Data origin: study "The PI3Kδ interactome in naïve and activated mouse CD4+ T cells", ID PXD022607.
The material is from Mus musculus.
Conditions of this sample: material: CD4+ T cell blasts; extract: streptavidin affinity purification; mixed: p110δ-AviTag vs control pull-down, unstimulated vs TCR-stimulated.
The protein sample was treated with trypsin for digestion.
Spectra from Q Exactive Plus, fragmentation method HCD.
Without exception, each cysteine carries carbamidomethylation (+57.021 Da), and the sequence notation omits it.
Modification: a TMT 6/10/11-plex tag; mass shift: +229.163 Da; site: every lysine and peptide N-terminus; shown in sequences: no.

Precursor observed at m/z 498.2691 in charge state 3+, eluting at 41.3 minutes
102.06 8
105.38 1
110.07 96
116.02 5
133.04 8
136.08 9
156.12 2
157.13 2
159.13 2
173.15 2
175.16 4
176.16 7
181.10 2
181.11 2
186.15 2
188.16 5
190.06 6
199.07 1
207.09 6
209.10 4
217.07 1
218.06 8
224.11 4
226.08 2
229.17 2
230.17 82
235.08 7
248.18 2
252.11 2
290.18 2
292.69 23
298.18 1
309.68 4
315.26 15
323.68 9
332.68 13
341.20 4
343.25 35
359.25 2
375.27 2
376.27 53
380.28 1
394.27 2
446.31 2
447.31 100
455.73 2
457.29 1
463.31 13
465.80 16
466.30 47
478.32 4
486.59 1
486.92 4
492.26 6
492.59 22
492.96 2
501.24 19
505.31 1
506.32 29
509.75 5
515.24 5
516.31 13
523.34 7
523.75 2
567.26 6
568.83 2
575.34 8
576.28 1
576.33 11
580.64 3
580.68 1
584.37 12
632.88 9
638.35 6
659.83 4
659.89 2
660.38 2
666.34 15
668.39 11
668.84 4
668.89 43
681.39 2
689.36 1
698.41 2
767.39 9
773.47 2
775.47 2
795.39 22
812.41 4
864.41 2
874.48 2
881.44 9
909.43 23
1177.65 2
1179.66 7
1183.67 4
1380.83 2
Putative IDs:
#1 LYCENHAK [0.99]
PTMs: only the fixed ones
Formula: C60[13C]8H107N15[15N]2O18S
Calculated monoisotopic mass: 1491.7910 Da
Error: -3.7 ppm
Share of listed intensity explained: 63%
From protein: PDZ and LIM domain protein 4 (Pdlim4, P70271)
Location: 300-307
Species: Mus musculus
Labelled peaks: imm. E 102.06, imm. H 110.07, imm. C(cam) 133.04, imm. Y 136.08, internal HA-CO 181.11, internal HA 209.10, internal NH-CO 224.11, tag ion 230.17, internal NH 252.11, y3++ 292.69, a1+ 315.26, y4-NH3++ 341.20, b1+ 343.25, y1-NH3+ 359.25, y1+ 376.27, y2+ 447.31, a2+ 478.32, p-H2O+++ 492.26, p-NH3+++ 492.59, b2+ 506.32, b6-NH3++ 515.24, b6++ 523.75, y7-NH3++ 567.26, y3+ 584.37, a3+ 638.35, b3+ 666.34, y4-NH3+ 681.39, y4+ 698.41, a4+ 767.39, b4+ 795.39, a5+ 881.44, b5+ 909.43